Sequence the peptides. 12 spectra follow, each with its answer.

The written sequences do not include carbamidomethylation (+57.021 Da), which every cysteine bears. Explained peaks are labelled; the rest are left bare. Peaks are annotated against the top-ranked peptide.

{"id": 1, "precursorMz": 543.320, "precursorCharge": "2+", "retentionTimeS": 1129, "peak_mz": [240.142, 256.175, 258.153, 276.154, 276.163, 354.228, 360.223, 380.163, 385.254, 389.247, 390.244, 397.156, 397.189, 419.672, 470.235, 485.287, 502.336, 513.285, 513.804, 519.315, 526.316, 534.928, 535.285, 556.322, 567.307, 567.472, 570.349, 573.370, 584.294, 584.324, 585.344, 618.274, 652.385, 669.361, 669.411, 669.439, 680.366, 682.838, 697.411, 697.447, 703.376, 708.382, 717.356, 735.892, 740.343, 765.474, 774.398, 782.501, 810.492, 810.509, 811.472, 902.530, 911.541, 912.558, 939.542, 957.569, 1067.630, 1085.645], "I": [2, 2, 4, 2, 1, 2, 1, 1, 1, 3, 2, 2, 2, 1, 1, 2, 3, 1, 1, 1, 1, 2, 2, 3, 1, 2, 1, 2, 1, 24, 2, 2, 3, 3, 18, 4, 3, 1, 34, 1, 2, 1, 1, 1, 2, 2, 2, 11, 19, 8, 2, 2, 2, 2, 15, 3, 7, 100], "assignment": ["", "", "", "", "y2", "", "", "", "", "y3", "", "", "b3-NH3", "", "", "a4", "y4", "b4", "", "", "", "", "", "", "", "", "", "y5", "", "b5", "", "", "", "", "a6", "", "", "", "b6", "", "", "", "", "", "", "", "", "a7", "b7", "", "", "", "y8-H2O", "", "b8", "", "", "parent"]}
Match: RQEVAIIEK (very strong)
Elemental formula: C47H84N14O15
Monoisotopic mass: 1084.6241 Da
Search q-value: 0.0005

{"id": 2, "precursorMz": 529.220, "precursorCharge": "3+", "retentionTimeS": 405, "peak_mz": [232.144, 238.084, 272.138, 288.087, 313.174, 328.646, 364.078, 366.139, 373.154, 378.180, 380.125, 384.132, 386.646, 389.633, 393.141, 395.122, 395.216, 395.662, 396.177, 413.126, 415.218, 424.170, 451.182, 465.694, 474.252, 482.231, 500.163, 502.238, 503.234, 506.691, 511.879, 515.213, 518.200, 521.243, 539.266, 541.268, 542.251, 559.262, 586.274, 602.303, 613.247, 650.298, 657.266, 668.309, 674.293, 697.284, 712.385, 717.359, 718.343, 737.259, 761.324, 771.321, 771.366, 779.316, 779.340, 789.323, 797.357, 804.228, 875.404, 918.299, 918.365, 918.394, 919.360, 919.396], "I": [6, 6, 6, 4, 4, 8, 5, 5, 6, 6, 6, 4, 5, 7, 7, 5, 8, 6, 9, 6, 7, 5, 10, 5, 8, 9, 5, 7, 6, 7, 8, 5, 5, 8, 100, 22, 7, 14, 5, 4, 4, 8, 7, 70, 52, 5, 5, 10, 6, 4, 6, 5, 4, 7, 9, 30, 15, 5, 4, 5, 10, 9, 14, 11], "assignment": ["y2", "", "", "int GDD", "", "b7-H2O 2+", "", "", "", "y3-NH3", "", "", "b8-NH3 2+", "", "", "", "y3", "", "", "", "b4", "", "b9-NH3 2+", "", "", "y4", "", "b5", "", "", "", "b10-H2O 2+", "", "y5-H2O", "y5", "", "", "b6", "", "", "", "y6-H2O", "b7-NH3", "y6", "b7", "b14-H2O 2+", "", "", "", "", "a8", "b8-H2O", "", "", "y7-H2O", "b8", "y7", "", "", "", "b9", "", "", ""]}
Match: NRSGSGDDEEGSYGR (very strong)
Elemental formula: C60H92N22O29
Monoisotopic mass: 1584.6401 Da
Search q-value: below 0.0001

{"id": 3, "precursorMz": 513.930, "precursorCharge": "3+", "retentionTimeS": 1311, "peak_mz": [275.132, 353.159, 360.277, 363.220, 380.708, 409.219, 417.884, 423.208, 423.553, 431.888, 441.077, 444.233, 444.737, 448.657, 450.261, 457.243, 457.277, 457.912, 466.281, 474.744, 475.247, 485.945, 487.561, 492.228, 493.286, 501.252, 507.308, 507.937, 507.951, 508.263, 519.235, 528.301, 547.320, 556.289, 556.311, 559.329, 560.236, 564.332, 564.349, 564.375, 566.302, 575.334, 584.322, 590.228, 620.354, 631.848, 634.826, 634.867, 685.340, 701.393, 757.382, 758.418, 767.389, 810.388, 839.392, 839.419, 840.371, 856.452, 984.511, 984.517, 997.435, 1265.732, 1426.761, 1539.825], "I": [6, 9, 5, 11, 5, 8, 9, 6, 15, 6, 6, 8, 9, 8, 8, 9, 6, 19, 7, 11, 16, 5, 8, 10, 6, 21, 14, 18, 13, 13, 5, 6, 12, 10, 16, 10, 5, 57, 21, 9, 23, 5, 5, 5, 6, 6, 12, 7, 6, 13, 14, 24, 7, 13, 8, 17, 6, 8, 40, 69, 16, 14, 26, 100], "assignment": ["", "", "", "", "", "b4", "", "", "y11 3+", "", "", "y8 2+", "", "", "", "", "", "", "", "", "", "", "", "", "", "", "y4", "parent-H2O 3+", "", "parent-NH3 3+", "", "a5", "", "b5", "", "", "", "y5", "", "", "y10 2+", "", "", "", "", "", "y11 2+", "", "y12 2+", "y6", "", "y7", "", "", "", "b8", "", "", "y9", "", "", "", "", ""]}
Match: GLTHFPEGHGFGKR (very strong)
Elemental formula: C70H102N22O18
Monoisotopic mass: 1538.7742 Da
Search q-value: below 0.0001

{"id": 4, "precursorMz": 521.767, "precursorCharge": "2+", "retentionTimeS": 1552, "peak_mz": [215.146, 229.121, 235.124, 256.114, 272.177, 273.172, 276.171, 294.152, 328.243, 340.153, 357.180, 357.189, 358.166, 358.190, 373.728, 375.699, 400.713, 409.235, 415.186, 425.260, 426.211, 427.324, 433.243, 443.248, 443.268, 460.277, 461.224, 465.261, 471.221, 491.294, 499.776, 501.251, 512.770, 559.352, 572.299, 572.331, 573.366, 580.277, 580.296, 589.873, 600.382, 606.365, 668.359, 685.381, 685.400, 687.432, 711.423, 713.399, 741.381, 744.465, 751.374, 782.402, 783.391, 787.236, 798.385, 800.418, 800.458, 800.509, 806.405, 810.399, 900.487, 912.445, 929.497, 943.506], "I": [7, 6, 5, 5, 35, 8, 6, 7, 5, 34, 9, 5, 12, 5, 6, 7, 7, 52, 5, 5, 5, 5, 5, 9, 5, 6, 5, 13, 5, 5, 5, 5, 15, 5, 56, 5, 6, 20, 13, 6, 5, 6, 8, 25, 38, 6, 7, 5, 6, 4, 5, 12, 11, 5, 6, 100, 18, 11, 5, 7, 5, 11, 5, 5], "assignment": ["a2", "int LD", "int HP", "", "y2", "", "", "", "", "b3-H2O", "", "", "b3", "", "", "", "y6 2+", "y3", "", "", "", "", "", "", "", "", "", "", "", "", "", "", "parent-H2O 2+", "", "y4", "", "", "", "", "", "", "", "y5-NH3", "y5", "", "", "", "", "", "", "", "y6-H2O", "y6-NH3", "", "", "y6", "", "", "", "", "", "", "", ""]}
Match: ELDLYHPR (very strong)
Elemental formula: C47H71N13O14
Monoisotopic mass: 1041.5243 Da
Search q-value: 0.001

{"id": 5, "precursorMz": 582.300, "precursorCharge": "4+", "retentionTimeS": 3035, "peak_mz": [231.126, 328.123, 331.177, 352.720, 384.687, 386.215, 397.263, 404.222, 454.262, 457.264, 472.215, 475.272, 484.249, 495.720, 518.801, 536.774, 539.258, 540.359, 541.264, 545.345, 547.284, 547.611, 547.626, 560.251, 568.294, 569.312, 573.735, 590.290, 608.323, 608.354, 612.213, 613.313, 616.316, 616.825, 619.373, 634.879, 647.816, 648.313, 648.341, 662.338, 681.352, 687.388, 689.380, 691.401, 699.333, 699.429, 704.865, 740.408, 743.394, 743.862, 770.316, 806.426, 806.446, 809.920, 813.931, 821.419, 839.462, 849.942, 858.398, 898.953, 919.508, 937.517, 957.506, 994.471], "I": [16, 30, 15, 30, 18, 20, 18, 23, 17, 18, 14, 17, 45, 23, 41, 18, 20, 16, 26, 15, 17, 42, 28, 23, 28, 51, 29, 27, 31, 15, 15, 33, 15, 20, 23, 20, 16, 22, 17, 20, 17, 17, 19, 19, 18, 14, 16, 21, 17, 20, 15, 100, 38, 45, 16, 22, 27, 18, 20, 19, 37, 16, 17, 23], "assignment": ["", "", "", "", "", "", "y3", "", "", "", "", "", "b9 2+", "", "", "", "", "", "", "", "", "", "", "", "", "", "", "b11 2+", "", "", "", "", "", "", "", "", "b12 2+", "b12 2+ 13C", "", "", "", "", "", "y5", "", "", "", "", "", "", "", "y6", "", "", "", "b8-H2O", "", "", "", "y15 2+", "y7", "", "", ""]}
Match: AKTQTTHAQPDDLIDFFHLK (strong)
Elemental formula: C105H160N28O32
Monoisotopic mass: 2325.1753 Da
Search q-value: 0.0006

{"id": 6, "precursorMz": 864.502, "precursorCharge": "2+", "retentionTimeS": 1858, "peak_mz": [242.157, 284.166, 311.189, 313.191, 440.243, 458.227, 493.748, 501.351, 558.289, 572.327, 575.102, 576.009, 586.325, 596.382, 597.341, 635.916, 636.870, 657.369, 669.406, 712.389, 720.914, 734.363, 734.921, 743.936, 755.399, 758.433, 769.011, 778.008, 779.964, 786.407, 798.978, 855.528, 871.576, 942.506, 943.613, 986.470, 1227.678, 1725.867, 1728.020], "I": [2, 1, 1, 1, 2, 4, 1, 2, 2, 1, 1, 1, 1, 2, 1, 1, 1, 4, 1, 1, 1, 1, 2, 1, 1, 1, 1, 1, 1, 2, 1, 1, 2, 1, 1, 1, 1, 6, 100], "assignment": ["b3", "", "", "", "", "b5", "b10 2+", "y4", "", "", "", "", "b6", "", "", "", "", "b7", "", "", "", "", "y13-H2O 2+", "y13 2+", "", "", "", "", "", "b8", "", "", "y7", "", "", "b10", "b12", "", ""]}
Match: VAASEKAEAEKIIQIK (strong)
Elemental formula: C76H134N20O25
Monoisotopic mass: 1726.9829 Da
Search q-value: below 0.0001

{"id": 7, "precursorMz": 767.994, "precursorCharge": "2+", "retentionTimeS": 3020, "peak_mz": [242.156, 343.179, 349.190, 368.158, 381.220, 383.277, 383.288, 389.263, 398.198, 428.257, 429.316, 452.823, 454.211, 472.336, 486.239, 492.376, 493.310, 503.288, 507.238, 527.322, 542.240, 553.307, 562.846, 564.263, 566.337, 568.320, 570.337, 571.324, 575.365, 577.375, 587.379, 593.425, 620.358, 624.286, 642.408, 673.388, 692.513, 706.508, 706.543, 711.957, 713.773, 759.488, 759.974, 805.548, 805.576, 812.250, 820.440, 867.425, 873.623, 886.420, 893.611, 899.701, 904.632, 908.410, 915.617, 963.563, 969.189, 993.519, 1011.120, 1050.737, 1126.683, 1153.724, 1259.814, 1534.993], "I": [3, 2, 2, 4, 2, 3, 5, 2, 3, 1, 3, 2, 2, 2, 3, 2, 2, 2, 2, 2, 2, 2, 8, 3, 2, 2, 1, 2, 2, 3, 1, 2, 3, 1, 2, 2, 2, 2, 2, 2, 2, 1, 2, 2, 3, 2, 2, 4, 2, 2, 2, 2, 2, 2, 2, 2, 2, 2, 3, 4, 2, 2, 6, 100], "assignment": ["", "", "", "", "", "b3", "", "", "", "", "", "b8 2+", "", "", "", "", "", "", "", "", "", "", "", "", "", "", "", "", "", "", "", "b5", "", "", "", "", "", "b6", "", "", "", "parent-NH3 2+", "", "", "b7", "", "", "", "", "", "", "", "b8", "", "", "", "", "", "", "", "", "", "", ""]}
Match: LLRPLLVVENLQK (strong)
Elemental formula: C71H127N19O18
Monoisotopic mass: 1533.9606 Da
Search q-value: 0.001

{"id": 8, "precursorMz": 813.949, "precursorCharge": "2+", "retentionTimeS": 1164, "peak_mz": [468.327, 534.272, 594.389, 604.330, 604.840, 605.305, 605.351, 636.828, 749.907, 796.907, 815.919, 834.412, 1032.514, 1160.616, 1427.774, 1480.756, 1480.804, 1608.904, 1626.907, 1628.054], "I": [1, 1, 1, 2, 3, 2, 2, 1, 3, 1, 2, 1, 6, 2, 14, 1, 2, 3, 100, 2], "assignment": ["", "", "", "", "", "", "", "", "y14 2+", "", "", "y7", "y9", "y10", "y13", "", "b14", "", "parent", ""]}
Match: KAPAVKPTCPTDTLK (strong)
Elemental formula: C71H123N19O22S
Monoisotopic mass: 1625.8811 Da
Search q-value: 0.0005

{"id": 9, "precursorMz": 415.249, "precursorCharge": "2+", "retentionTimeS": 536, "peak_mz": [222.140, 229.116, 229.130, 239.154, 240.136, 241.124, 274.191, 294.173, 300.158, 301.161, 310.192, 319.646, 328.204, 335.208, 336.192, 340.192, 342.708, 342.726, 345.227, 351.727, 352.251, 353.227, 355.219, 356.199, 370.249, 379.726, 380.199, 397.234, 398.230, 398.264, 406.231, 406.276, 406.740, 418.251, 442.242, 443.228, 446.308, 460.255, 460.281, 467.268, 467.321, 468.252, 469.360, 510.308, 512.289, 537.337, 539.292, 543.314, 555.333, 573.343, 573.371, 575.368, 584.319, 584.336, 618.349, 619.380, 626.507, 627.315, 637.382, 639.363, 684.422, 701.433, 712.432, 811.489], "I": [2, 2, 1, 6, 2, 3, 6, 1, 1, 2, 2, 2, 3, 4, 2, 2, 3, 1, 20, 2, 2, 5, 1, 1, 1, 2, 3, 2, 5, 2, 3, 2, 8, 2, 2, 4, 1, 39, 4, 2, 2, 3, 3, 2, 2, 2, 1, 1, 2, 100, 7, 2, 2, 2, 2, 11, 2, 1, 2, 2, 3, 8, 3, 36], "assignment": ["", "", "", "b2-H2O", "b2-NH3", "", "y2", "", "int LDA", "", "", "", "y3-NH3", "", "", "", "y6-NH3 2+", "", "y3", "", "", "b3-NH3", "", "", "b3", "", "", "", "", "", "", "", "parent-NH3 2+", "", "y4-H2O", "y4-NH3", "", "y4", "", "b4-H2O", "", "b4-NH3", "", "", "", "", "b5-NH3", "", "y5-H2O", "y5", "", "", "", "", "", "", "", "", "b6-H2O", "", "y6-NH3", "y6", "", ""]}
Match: QKLDAVR (very strong)
Elemental formula: C35H64N12O11
Monoisotopic mass: 828.4818 Da
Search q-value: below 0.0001

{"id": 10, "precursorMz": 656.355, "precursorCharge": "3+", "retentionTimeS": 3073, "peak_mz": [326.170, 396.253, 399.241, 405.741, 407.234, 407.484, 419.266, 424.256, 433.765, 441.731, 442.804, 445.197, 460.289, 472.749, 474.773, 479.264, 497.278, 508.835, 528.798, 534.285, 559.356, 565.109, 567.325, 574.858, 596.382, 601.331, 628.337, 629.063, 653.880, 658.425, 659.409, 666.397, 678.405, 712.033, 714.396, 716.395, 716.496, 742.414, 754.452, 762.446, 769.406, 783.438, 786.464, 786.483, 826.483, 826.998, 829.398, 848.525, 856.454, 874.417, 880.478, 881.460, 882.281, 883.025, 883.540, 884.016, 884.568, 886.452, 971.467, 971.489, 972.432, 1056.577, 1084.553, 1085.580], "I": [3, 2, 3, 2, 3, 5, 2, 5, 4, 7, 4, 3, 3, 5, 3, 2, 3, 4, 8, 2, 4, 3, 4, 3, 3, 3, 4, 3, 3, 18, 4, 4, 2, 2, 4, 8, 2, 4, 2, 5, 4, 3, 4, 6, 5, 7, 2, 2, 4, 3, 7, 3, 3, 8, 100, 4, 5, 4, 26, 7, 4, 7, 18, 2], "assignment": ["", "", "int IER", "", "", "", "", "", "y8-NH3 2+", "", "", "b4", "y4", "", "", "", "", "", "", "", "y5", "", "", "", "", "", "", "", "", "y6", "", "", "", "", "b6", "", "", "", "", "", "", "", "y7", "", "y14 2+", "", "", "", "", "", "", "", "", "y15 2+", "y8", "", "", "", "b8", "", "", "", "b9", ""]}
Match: DSIERLPCIPQVVLEAK (strong)
Elemental formula: C86H147N23O27S
Monoisotopic mass: 1966.0557 Da
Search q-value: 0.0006

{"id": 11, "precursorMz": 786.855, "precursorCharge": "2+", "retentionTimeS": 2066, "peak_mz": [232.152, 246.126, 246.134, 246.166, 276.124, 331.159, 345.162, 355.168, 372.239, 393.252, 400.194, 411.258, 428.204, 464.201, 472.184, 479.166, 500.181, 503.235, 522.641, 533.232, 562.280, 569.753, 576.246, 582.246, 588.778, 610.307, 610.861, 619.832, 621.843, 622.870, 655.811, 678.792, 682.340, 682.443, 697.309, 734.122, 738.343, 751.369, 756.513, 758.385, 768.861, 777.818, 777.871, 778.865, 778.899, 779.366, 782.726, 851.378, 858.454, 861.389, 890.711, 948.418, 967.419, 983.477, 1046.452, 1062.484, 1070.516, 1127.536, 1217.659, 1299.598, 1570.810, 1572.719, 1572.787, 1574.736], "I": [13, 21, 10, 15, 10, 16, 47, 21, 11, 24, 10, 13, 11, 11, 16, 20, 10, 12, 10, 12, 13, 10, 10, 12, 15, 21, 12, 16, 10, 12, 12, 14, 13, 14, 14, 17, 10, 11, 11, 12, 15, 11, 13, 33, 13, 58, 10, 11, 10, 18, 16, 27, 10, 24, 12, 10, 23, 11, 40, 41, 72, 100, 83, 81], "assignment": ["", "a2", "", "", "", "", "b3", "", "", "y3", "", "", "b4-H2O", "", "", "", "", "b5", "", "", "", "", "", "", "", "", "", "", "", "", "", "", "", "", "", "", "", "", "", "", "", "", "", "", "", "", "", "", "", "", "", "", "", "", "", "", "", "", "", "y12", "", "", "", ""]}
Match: CIATGSCVDSEVFK (strong)
Elemental formula: C65H105N17O24S2
Monoisotopic mass: 1571.6960 Da
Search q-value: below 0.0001

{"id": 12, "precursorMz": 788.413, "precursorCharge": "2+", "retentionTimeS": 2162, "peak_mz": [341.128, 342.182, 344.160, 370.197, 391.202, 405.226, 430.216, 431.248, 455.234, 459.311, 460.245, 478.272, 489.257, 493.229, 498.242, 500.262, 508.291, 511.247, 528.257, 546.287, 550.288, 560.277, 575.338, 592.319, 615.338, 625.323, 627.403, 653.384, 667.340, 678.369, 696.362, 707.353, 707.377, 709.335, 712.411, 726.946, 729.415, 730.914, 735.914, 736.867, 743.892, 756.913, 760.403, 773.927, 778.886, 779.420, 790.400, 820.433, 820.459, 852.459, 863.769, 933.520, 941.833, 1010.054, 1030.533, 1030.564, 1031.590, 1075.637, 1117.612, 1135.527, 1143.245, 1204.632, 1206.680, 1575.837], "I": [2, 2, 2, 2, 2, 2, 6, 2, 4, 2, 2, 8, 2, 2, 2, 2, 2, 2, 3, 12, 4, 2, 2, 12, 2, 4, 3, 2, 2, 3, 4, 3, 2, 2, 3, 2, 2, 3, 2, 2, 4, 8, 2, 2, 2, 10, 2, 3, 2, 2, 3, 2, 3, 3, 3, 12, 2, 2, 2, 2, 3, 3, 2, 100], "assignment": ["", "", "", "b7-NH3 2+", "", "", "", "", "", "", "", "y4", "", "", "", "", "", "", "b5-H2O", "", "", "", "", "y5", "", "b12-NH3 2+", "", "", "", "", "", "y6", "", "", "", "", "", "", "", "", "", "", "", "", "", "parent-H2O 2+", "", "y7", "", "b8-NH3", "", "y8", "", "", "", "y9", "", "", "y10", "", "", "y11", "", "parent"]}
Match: GKWSSPLIDNPAYK (strong)
Elemental formula: C73H110N18O21
Monoisotopic mass: 1574.8093 Da
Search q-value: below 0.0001

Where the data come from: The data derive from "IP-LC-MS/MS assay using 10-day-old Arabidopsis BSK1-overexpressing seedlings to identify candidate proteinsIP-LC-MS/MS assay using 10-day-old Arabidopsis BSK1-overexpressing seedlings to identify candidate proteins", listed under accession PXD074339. The sample material stems from Arabidopsis thaliana. The sample: material: seedlings; time: 10 days; extract: anti-GFP immunoprecipitation. Digestion: trypsin. Instrument = timsTOF Pro; fragmentation = CID.